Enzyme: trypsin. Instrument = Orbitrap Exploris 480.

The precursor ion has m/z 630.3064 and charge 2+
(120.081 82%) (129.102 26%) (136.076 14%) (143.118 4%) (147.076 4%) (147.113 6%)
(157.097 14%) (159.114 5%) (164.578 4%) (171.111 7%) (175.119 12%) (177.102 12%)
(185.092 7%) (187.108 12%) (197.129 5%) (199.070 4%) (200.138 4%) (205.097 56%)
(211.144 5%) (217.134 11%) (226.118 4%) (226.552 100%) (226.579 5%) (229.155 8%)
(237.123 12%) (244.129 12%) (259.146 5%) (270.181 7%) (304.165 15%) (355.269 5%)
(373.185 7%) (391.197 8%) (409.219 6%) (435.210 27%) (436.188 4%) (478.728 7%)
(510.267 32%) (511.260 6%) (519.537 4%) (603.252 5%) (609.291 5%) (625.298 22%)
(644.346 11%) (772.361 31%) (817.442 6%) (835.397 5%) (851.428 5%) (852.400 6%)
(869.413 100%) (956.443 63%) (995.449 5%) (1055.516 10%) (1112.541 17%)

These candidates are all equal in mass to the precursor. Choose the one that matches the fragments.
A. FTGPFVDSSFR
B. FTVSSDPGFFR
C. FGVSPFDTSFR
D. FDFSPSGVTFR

Select C (FGVSPFDTSFR). The b and y ions that match come to 3 for A, 2 for B, 14 for C and 2 for D.

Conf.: confident, 99%
Peaks accounted for: 175.119 y1; 409.219 y3; 510.267 y4; 625.298 y5; 772.361 y6; 869.413 y7; 435.210 y7^2; 956.443 y8; 478.728 y8^2; 1055.516 y9; 1112.541 y10; 205.097 b2; 304.165 b3; 391.197 b4; 373.185 b4-H2O; 177.102 a2; 129.102 int GV-CO; 157.097 int GV; 159.114 int VS-CO; 185.092 int SP; 187.108 int VS; 226.118 int GVS-H2O; 244.129 int GVS; 120.081 imm. F